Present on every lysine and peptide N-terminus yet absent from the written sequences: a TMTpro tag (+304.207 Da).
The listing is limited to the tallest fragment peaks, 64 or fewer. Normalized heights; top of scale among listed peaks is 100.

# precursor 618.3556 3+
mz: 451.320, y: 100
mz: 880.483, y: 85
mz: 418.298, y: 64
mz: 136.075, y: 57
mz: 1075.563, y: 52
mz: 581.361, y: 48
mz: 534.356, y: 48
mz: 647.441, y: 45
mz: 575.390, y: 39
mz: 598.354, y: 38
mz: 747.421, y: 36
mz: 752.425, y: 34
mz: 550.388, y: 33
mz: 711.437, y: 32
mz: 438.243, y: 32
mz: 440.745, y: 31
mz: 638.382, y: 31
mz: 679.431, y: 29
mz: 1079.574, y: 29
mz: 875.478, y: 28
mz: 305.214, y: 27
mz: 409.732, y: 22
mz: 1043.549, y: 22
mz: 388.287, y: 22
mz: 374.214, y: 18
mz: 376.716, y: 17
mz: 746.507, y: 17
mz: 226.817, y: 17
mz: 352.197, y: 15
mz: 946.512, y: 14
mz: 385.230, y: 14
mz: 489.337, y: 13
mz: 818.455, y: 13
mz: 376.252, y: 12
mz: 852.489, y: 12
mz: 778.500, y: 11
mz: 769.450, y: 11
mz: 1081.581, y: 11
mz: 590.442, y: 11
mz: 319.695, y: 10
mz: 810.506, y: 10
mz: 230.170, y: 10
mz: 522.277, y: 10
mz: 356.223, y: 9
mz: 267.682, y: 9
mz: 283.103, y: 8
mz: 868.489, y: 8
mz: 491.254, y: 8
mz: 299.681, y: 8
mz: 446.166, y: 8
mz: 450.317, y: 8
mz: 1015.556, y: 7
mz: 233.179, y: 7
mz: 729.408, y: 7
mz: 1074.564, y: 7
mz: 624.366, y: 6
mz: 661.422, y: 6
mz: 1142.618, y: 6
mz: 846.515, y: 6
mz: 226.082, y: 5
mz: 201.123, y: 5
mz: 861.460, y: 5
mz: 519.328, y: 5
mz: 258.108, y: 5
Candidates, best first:
  LYGNQYVIM[Oxidation]K 99%
Molecular formula: C73[13C]14H139N15[15N]4O22S | Error: +1.9 ppm | Bond coverage: 9 of 9 | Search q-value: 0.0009 | Protein match: PhoH-like ATPase (phoH, Q6MPT0) | Organism: Bdellovibrio bacteriovorus
Interpreted peaks:
136.075 → immonium Y
267.682 → y2-CH4SO 2+
299.681 → y2 2+
305.214 → tag ion
356.223 → y3 2+
418.298 → b1
451.320 → y1
534.356 → y2-CH4SO
581.361 → b2
598.354 → y2
638.382 → b3
647.441 → y3-CH4SO
711.437 → y3
746.507 → y4-CH4SO
752.425 → b4
810.506 → y4
852.489 → a5
880.483 → b5
1015.556 → a6
1043.549 → b6
1142.618 → b7
Another precursor seems to contribute: ALEEAGAEVEVK, charge 3, m/z 618.36; its peaks: b2 489.337, y2 550.388, y3 679.431, b4 747.421, y4 778.500, b5 818.455, b6 875.478, b7 946.512, b8 1075.563

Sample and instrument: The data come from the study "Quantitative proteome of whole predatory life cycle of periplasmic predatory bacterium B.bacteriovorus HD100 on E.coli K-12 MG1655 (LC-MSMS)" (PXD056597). The sample was sourced from Bdellovibrio bacteriovorus HD100. Conditions of this sample: strain: HD100 and K-12 MG1655; material: cell pellet; genotype: wild type; medium: Ca/HEPES buffer. Proteins were proteolysed with trypsin. Measured on Orbitrap Fusion Lumos.